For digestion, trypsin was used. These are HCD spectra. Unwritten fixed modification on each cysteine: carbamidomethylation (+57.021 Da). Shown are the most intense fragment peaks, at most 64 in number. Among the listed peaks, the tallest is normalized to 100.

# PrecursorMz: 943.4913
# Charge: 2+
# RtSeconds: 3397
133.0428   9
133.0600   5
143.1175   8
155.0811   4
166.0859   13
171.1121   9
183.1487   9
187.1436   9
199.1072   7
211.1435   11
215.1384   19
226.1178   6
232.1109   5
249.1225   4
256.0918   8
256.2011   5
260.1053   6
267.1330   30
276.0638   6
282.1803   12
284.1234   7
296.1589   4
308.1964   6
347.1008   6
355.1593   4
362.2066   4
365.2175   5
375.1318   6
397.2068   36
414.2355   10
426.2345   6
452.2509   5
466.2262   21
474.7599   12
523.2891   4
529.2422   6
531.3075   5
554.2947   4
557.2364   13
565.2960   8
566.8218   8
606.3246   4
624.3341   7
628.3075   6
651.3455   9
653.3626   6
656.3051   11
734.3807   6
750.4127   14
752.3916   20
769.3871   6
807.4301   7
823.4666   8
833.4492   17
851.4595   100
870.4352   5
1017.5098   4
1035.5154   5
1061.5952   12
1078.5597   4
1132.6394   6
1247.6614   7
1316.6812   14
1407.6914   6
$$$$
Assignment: TPPLGSAQVPLADCVLTF (prob. 98%)
Formula: C85H136N20O26S | Explained intensity: 71% | Backbone bonds with an ion: 11 of 17 | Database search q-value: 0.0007 | Residues the ladder does not order: T1-P2, L4-A7, P10-L11, V15-L16
Labelled peaks:
133.0428: C(cam) immonium
166.0859: y1
171.1121: a2
183.1487: int. PL-CO
187.1436: int. LT-CO
199.1072: b2
211.1435: int. PL
215.1384: int. LT
232.1109: int. CV-CO
249.1225: y2-H2O
260.1053: int. CV
267.1330: y2
276.0638: int. DC
282.1803: int. PLA
296.1589: b3
308.1964: int. PPL
347.1008: int. ADC
362.2066: y3-H2O
365.2175: int. PPLG
375.1318: int. DCV
397.2068: int. PLAD
426.2345: int. PLGSA
452.2509: int. PPLGS
523.2891: int. PPLGSA
554.2947: int. PLGSAQ
557.2364: int. PLADC
606.3246: b7-H2O
624.3341: b7
656.3051: int. PLADCV
734.3807: b8-H2O
752.3916: b8
823.4666: a9
833.4492: b9-H2O
851.4595: b9
1017.5098: y9-H2O
1035.5154: y9
1061.5952: b11
1132.6394: b12
1247.6614: b13
1407.6914: b14